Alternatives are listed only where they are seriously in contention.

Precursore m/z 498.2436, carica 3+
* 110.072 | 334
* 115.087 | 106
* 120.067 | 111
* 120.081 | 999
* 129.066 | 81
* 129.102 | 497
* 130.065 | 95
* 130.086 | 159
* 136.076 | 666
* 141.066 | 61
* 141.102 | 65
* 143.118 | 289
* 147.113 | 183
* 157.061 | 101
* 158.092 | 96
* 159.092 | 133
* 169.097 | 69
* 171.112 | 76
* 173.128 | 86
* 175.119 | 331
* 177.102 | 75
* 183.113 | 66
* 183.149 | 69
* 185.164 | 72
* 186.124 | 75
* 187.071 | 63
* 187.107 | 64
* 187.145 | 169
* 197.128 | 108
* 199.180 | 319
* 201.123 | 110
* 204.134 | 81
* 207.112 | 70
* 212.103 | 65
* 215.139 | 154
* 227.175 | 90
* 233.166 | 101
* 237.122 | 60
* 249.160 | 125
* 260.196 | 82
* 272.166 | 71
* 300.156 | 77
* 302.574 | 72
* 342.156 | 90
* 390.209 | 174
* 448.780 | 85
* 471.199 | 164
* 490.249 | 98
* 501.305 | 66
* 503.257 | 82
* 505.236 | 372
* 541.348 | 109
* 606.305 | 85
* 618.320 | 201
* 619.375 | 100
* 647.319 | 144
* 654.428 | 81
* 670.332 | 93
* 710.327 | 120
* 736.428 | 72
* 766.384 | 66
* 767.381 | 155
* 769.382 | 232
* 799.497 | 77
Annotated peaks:
175.119  y1
390.209  y3
505.236  y4
618.320  y5
342.156  b2
471.199  b3
158.092  y1-NH3
503.257  y9-NH3++
710.327  b6-H2O
177.102  a1
300.156  ELG internal
110.072  H immonium
120.081  F immonium
Candidate: (+57.02)-FHELGSFLDNTR
Chance of being right: 55%
Other candidates: FH(+57.02)ELGSFLDNTR, probability 20%

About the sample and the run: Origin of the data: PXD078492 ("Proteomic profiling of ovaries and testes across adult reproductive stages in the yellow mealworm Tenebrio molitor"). Sampled organism(s): Tenebrio molitor. Sample details: material: ovary; time: 1 days post-eclosion. Protease: trypsin. The peptide ions were fragmented by HCD; the mass spectrometer was Q Exactive HF.